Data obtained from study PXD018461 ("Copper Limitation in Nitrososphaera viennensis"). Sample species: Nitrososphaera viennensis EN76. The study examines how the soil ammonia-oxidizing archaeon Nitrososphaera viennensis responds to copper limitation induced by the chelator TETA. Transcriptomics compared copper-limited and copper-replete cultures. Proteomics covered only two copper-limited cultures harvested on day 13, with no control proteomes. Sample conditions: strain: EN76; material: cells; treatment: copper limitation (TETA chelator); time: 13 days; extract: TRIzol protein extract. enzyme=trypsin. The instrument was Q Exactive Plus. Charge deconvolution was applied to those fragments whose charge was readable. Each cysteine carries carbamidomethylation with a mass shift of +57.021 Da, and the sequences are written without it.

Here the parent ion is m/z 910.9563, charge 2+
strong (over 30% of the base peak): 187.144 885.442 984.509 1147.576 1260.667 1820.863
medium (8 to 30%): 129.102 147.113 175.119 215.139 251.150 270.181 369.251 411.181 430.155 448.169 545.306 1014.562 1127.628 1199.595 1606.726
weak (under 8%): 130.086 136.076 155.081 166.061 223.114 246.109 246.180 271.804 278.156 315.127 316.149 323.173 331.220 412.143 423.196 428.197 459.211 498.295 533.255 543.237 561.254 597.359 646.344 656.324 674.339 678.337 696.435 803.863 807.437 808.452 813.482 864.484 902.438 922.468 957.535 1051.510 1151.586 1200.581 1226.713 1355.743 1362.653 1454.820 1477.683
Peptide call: SGTSDILYVPQDQIER
Confidence: almost certain
Modified residues: none | Molecular formula: C78H125N21O29 | Precursor mass error: +1.6 ppm | Share of listed intensity explained: 52% | Backbone bonds with an ion: 8 of 15 | Protein: Putative Holliday junction resolvase (hjc, A0A060HFT3) | Species: Nitrososphaera viennensis | Precursor neutral mass: 1819.898 Da | Residues the ladder does not order: S1-T3, S4-D5, P10-D12, Q13-E15
Assignments: 175.119 [y(1)]; 545.306 [y(4)]; 885.442 [y(7)]; 984.509 [y(8)]; 1147.576 [y(9)]; 1260.667 [y(10)]; 246.109 [b(3)]; 448.169 [b(5)]; 561.254 [b(6)]; 674.339 [b(7)]; 1355.743 [y(11)-18]; 315.127 [b(4)-18]; 430.155 [b(5)-18]; 543.237 [b(6)-18]; 656.324 [b(7)-18]; 533.255 [a(6)]; 646.344 [a(7)]; 902.438 [precursor-17(2+)]; 316.149 [int(SDI)]; 136.076 [immonium Y]